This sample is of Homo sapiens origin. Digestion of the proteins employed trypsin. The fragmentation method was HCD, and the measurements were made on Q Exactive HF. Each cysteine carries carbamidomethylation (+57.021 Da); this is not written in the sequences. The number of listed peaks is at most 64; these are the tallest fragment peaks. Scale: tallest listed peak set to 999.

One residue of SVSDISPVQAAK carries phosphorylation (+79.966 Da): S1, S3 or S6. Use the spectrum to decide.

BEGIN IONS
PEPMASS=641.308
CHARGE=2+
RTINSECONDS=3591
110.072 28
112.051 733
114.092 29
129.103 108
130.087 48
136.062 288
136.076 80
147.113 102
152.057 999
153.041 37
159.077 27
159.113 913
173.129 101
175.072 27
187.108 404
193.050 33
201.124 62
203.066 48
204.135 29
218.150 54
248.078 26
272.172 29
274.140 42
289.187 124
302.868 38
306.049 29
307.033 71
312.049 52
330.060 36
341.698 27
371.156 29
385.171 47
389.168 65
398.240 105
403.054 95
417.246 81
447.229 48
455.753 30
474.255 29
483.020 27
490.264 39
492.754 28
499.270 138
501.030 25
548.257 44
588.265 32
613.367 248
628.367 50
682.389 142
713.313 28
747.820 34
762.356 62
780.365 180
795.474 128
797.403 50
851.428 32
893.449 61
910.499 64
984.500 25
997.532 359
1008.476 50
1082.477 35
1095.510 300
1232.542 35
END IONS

b(4) at 389.168, y(7) at 780.365 and y(8) at 893.449 can be explained by S6 but not by S3. Fits S6, not S1: b(2) at 187.108, y(7) at 780.365 and y(10) at 1095.510. The peptide is SVSDIS(ph)PVQAAK, with the modification on S6.

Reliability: firm
Explained peaks: 129.103 y(1)-H2O, 130.087 y(1)-NH3, 147.113 y(1), 159.113 a(2), 175.072 internal SD-CO, 187.108 b(2), 201.124 y(2)-NH3, 203.066 internal SD, 218.150 y(2), 274.140 b(3), 289.187 y(3), 341.698 y(7)-H3PO4 2+, 371.156 b(4)-H2O, 389.168 b(4), 398.240 y(8)-H3PO4 2+, 417.246 y(4), 447.229 y(8) 2+, 455.753 y(9)-H3PO4 2+, 499.270 y(10)-H3PO4 2+, 548.257 y(10) 2+, 613.367 y(6), 682.389 y(7)-H3PO4, 762.356 y(7)-H2O, 780.365 y(7), 795.474 y(8)-H3PO4, 893.449 y(8), 910.499 y(9)-H3PO4, 997.532 y(10)-H3PO4, 1008.476 y(9), 1095.510 y(10)